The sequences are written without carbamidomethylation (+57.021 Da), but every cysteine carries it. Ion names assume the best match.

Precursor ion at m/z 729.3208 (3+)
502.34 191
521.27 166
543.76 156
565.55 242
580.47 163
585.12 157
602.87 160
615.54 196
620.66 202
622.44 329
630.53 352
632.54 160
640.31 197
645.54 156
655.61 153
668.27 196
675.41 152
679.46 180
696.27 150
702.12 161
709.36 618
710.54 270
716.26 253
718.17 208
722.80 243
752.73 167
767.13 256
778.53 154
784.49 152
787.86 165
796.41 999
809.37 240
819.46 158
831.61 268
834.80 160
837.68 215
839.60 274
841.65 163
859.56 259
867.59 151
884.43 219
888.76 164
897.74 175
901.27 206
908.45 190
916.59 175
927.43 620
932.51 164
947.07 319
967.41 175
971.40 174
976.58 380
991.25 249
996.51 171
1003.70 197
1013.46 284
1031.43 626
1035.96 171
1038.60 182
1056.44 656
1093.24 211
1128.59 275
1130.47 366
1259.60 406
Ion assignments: 521.27 (y5), 622.44 (y6), 709.36 (y7), 796.41 (y8), 927.43 (y9), 1056.44 (y10), 976.58 (y18²⁺), 668.27 (b6), 884.43 (b8), 1031.43 (b9), 1130.47 (b10), 1259.60 (b11), 630.53 (b11²⁺), 696.27 (b12²⁺), 1013.46 (b9-H2O), 640.31 (a6), 710.54 (y7 iso1)
Candidate peptides:
* SM[Oxidation]SSMKESFVEMSSTSVMGK 90%
* SMSSM[Oxidation]KESFVEMSSTSVMGK 5%
Modifications: oxidation on M2
Precursor error: -0.2 ppm
Share of listed intensity explained: 43%
Backbone bonds with an ion: 10 of 19
Protein: Titin (TTN, A0ABM5EUM0)
Protein positions: 35183-35202

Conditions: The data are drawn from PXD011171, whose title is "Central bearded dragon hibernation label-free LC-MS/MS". This one is from Pogona vitticeps. The sample was digested using trypsin. MS/MS acquired on Orbitrap Fusion Lumos. Fragments were measured at unit resolution, so match them within 0.5 m/z.